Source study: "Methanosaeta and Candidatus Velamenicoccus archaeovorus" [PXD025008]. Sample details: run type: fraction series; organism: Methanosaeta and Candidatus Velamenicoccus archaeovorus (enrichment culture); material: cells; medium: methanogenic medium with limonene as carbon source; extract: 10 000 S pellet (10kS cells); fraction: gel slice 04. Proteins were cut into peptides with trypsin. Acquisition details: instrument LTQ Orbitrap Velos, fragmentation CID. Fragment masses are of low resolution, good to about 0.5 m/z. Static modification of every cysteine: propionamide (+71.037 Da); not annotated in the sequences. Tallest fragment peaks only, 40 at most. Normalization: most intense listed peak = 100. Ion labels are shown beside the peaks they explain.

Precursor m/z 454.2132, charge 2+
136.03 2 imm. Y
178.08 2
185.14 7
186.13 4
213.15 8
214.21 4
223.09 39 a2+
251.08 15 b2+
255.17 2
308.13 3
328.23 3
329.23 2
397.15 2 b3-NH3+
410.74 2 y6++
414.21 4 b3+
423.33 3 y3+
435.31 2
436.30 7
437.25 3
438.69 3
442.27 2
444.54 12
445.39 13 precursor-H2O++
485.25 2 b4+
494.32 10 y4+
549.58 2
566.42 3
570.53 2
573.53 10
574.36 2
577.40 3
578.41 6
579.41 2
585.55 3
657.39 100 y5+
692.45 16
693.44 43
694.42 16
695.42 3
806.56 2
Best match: SYYAFEK (confidence 0.90)
PTMs: none
Molecular formula: C44H58N8O13
Monoisotopic mass: 906.4123 Da
Precursor mass error: -0.5 ppm
Share of listed intensity explained: 52%
Order not shown by the fragments: F5-K7